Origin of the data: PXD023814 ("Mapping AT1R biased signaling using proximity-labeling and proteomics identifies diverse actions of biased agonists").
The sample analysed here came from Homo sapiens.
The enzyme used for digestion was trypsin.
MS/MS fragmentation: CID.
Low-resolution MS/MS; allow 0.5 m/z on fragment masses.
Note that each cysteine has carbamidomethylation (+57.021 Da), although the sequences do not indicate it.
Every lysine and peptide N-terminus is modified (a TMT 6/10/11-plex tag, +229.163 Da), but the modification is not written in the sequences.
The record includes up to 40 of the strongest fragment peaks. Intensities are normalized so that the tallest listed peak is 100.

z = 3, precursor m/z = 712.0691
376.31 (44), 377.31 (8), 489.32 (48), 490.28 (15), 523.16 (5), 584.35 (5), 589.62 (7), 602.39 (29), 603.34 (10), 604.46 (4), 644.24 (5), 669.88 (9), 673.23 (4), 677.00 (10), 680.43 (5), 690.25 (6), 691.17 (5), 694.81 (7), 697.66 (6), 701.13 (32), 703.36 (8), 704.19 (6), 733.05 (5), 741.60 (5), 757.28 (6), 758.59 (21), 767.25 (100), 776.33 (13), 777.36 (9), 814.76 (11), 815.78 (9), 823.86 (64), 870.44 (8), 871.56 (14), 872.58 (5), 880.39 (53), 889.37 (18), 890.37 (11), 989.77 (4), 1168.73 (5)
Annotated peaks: y1 376.31, y1 iso1 377.31, y2 489.32, y2 iso1 490.28, y3-H2O 584.35, y3 602.39, y3 iso1 603.34, b11-H2O²⁺ 701.13, b12²⁺ 767.25, b5 776.33, b13²⁺ 823.86, b14²⁺ 880.39, b6 889.37, b6 iso1 890.37
Top candidate: DSNMVLSNSNQLLLK
Est. probability: 99%
Theoretical neutral mass: 2133.1869 Da | Bonds covered: 5 of 14 | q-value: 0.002 | Source protein: Kin of IRRE-like protein 1 (KIRREL1, Q96J84) | Position in protein: 345-359 | Observed mass: 2133.185 Da | Order not fixed by the main ion series: D1-V5, S7-L12